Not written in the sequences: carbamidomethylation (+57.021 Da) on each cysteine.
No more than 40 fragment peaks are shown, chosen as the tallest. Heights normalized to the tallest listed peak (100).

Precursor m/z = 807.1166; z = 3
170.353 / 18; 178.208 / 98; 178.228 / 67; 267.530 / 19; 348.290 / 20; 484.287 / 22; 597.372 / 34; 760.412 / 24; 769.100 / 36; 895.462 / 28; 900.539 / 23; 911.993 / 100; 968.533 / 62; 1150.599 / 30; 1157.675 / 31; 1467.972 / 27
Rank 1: LGAK[GG]LGFVSGLINQGKVEAFEK (prob. 0.60)
Annotated peaks:
170.353 / 18 "?"; 178.208 / 98 "?"; 178.228 / 67 "?"; 267.530 / 19 "?"; 348.290 / 20 "?"; 484.287 / 22 "b4"; 597.372 / 34 "b5"; 760.412 / 24 "y14²⁺"; 769.100 / 36 "?"; 895.462 / 28 "?"; 900.539 / 23 "b8"; 911.993 / 100 "y17²⁺"; 968.533 / 62 "y18²⁺"; 1150.599 / 30 "?"; 1157.675 / 31 "b11"; 1467.972 / 27 "?"

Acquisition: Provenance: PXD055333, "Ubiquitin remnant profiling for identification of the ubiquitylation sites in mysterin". The sample was obtained from Homo sapiens. Conditions of this sample: strain: HEK293T; material: cells; genotype: mysterin wild type overexpression; extract: K-ε-GG ubiquitin remnant peptide enrichment. Proteolysis: trypsin. Instrument: Orbitrap Fusion Lumos; fragmentation: HCD.